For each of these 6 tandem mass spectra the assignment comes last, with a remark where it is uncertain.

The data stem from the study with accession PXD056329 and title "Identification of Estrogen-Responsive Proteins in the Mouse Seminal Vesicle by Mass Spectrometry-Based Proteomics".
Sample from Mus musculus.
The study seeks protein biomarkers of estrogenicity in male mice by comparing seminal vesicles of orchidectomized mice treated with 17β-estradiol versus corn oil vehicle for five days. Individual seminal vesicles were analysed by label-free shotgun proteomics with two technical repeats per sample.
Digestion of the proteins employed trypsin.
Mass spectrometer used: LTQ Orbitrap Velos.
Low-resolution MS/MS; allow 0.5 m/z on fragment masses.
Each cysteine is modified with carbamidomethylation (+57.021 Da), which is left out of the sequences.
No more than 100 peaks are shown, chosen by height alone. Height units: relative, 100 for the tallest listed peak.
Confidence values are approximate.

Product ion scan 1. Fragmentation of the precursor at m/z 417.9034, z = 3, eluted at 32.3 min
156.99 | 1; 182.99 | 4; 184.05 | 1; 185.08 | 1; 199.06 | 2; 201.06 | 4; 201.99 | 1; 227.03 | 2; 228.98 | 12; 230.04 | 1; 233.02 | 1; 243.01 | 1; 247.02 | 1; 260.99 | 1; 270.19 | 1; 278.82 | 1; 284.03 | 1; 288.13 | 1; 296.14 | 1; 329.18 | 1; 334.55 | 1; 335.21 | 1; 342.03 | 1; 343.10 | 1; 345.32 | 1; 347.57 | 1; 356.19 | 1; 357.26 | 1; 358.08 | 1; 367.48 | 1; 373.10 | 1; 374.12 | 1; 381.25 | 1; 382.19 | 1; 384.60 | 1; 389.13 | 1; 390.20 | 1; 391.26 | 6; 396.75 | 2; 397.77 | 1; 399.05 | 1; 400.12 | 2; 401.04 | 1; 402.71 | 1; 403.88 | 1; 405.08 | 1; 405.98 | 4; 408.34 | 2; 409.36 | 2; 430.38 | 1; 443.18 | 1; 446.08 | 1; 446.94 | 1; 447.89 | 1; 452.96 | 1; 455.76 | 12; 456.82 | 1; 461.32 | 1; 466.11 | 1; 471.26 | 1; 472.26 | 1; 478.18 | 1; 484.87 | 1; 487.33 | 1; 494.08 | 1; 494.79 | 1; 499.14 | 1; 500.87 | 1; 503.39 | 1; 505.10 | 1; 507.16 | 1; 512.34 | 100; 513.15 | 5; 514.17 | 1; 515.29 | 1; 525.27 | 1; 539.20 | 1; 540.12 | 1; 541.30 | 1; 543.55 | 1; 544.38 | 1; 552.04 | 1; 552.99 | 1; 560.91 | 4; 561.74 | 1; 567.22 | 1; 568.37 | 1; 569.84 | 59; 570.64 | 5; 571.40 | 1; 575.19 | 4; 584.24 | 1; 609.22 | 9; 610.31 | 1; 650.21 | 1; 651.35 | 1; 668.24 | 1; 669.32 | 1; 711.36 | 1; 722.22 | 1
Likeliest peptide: LDLLDLAPEPR
Est. probability: 95%
Next best: none
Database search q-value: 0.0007
Organism: Mus musculus
Labelled peaks:
y8++: 455.76
y9++: 512.34
y10++: 569.84
b2+: 228.98
y10-H2O++: 560.91

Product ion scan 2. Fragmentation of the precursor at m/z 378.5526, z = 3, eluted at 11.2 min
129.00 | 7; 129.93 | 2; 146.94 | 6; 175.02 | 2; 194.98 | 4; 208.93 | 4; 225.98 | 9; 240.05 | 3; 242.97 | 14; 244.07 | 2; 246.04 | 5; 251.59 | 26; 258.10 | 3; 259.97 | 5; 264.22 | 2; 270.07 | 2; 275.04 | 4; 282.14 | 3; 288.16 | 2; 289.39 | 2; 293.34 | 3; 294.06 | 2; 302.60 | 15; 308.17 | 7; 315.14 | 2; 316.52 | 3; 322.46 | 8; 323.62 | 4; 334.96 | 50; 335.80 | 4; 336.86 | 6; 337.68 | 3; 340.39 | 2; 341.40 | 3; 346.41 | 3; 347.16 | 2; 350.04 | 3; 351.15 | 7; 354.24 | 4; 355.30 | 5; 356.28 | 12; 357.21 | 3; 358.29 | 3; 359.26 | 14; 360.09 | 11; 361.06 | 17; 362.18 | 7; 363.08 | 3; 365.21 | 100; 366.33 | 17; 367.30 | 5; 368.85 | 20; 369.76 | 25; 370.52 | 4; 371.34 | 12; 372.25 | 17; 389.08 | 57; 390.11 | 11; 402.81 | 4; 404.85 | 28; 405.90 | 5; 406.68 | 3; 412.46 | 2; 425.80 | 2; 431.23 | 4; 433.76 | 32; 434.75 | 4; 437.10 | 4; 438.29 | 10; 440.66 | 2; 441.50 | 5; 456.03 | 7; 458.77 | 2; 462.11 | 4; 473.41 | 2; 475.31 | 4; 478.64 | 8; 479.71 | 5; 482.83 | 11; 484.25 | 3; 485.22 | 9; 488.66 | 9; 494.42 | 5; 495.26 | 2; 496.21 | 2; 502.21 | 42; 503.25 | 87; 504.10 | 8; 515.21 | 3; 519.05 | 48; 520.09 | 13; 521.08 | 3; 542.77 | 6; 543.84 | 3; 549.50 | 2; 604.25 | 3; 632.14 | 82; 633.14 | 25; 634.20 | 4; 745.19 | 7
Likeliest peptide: EEFILEILK
Est. probability: 55%
Next best: PGLPHICVLK 10%; EEFILIELK 5%
Labelled peaks (first sequence):
y1+: 146.94
y4+: 502.21
y4++: 251.59
y6++: 365.21
y7++: 438.29
y8++: 503.25
b4+: 519.05
b5+: 632.14
b6-H2O++: 372.25
b8-H2O++ or y4-NH3+: 485.22
b4+ isotope: 520.09
b5+ isotope: 633.14

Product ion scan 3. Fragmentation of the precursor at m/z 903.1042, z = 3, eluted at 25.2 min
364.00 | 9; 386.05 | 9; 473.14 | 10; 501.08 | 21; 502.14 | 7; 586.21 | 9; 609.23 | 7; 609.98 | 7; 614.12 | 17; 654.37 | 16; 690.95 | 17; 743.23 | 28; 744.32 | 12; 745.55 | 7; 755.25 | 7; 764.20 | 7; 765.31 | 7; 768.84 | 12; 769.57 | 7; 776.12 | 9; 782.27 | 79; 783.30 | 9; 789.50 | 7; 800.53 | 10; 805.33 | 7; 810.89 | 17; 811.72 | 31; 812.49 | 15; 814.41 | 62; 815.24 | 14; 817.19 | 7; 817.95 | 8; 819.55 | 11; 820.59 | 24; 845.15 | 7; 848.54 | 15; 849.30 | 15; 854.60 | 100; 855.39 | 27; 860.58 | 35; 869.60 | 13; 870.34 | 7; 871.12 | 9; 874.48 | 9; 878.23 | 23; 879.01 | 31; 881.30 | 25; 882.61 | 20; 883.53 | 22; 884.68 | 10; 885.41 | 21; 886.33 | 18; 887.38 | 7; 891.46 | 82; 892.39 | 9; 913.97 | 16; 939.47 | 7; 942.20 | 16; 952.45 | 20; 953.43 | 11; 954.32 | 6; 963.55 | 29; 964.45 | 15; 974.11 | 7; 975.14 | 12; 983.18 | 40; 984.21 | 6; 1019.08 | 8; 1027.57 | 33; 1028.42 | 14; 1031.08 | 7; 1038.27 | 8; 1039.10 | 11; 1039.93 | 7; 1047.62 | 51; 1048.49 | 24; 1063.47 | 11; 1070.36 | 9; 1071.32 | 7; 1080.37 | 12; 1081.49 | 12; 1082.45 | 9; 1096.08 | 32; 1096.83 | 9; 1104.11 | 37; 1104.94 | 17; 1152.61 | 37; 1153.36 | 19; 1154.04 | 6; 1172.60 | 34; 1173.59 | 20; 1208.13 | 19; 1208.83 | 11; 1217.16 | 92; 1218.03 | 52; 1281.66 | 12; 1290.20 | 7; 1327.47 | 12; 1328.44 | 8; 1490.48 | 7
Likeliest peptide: (-17.03)-QHDHLEAQKQEYHQAVQHLEQK
Est. probability: 99%
Next best: none
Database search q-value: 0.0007
Organism: Mus musculus
Labelled peaks:
y5+: 654.37
y6+: 782.27
y7+: 881.30
y8+: 952.45
y9+: 1080.37
y10++: 609.23
y11++: 690.95
y12++: 755.25
y13++: 819.55
y14++: 883.53
y16++: 983.18
y17++: 1047.62
y18++: 1104.11
y19++: 1172.60
y20+++: 820.59
b3+: 364.00
b4+: 501.08
b5+: 614.12
b6+: 743.23
b8+: 942.20
b9+: 1070.36
b11+: 1327.47
b12+: 1490.48
b14++: 878.23
b15++: 913.97
b16++: 963.55
b17++: 1027.57
b18++: 1096.08
b19++: 1152.61
b19+++: 768.84
b20++: 1217.16
b20+++: 811.72
b21+++: 854.60
y3-H2O+: 386.05
y6-H2O+: 764.20
y6-NH3+: 765.31
y9-NH3+: 1063.47
y16-H2O++: 974.11
b13-H2O++: 805.33
b20-H2O++: 1208.13
a4+: 473.14
a5+ or b14+++: 586.21
b13++ or b7+: 814.41
b4+ isotope: 502.14
b6+ isotope: 744.32
y6+ isotope: 783.30
y8+ isotope: 953.43
b9+ isotope: 1071.32
b11+ isotope: 1328.44

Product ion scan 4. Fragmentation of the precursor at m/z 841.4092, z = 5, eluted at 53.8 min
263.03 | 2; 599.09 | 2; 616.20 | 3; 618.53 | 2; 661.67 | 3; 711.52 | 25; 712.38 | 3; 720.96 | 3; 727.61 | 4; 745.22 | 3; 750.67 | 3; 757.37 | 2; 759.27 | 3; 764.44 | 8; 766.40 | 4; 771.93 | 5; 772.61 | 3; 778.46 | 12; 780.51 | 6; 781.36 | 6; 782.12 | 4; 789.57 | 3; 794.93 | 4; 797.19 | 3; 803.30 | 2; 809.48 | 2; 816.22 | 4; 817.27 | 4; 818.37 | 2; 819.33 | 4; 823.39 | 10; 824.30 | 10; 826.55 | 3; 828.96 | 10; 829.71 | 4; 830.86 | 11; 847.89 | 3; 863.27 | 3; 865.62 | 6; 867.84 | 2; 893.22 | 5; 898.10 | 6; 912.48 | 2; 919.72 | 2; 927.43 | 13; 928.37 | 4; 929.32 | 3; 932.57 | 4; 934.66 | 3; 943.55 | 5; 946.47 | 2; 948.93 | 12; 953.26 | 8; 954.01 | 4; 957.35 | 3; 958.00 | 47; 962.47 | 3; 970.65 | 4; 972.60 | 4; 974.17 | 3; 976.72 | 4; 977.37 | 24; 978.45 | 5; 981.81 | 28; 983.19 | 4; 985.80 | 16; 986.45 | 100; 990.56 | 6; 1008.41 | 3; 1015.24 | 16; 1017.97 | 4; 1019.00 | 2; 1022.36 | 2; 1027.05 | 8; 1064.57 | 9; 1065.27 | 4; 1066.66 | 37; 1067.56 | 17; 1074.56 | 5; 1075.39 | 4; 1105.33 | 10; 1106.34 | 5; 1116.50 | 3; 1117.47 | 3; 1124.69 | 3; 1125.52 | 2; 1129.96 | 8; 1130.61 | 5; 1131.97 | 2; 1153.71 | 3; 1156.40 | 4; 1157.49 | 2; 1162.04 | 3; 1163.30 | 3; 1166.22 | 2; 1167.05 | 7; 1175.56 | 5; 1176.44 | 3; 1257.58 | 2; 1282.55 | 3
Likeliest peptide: VYIGGEDYEKEFTPKDYLTTYYSFHSGPVAEQEIVK
Est. probability: 99%
Next best: none
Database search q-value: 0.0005
Organism: Mus musculus
Labelled peaks:
y14++: 764.44
b2+: 263.03
b27+++: 1064.57
y16++ or b16-H2O++: 927.43

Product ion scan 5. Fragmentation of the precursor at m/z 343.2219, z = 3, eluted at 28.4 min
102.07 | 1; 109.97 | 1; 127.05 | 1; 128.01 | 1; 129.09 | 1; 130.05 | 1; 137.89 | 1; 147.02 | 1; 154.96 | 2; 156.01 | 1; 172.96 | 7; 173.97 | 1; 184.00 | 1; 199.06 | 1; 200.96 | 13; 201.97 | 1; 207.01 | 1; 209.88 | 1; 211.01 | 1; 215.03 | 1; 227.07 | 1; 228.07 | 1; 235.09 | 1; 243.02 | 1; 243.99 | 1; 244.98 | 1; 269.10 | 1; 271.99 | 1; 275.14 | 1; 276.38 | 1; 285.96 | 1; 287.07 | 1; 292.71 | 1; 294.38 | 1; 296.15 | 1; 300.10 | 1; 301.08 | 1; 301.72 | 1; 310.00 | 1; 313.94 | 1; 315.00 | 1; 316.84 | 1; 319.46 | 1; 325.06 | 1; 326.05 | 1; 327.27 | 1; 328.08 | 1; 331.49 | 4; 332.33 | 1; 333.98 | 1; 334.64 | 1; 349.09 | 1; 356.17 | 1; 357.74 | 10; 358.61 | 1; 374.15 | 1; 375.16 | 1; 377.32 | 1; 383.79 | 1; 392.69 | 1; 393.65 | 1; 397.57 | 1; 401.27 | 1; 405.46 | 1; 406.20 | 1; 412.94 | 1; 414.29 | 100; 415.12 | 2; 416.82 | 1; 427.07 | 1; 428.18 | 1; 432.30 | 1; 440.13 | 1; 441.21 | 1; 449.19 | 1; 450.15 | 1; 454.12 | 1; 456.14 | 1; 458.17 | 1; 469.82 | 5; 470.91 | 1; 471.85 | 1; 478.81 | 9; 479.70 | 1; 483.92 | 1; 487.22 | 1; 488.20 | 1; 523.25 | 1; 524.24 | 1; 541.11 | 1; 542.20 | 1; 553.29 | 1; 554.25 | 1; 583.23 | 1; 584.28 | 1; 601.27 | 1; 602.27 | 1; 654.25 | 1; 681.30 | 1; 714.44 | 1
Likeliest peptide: AEILNLVKK
Est. probability: 90%
Next best: none
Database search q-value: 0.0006
Organism: Mus musculus
Labelled peaks:
y6++: 357.74
y7++: 414.29
y8++: 478.81
b2+: 200.96
y8-H2O++: 469.82
a2+: 172.96

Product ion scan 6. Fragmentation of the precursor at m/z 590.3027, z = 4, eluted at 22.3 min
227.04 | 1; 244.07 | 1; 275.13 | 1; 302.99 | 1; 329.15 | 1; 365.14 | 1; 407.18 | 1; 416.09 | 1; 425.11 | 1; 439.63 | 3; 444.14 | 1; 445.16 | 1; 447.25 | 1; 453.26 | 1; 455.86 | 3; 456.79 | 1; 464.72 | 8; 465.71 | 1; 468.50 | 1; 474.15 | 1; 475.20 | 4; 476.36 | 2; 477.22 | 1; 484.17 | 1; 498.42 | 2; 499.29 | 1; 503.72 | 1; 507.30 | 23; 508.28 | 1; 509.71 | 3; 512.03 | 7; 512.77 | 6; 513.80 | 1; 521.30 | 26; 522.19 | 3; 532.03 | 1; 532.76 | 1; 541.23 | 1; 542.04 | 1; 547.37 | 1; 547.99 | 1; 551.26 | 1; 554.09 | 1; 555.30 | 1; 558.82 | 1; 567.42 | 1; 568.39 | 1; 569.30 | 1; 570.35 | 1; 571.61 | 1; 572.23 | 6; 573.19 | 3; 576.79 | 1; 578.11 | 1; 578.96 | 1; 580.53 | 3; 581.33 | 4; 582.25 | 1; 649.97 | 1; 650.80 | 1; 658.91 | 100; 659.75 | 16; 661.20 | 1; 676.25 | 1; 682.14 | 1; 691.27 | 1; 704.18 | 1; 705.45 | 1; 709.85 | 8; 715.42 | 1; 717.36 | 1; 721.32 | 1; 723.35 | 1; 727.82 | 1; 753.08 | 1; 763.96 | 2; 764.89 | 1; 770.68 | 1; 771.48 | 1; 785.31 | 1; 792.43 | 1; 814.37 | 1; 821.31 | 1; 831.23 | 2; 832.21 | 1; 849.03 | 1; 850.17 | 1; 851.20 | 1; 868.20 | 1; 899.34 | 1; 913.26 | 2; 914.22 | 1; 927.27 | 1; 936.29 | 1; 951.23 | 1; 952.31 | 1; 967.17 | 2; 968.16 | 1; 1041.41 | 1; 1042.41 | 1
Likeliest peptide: WCSDVPHPPLKIPGGRGNSQR
Est. probability: 60%
Next best: none
Labelled peaks:
y9++: 464.72
y10++: 521.30
b11++: 658.91